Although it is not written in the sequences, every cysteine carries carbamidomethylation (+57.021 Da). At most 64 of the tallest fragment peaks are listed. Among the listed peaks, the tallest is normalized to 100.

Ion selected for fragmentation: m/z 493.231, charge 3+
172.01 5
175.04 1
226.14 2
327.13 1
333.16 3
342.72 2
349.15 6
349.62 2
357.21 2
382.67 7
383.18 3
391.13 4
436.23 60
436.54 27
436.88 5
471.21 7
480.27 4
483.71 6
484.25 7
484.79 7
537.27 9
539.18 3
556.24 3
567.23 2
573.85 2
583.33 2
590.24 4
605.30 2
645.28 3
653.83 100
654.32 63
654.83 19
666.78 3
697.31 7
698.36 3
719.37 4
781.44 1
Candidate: GNPRMPQCGFSAR
ID confidence: 99%
Formula: C60H96N22O18S2
Calculated monoisotopic mass: 1476.6714 Da
Protein match: Glutaredoxin (BAE27_07800, A0A1E7YSS8)
Protein's organism: Acidithiobacillus caldus
Observed mass: 1476.671 Da
Fragment ions:
172.01 5 b2
175.04 1 none
226.14 2 none
327.13 1 none
333.16 3 y3
342.72 2 none
349.15 6 y6 2+
349.62 2 none
357.21 2 none
382.67 7 none
383.18 3 none
391.13 4 b7 2+
436.23 60 y11 3+
436.54 27 none
436.88 5 none
471.21 7 b8 2+
480.27 4 y4
483.71 6 none
484.25 7 none
484.79 7 none
537.27 9 y5
539.18 3 b5-NH3
556.24 3 b5
567.23 2 none
573.85 2 none
583.33 2 none
590.24 4 none
605.30 2 none
645.28 3 none
653.83 100 y11 2+
654.32 63 none
654.83 19 none
666.78 3 none
697.31 7 y6
698.36 3 y6 isotope
719.37 4 none
781.44 1 b7

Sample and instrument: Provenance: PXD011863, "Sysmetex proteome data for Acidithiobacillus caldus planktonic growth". The material is from Acidithiobacillus caldus. Experimental condition: material: planktonic cells. The proteins had been digested by trypsin. The data come from LTQ Orbitrap Elite. MS2 resolution: low (0.5 m/z tolerance).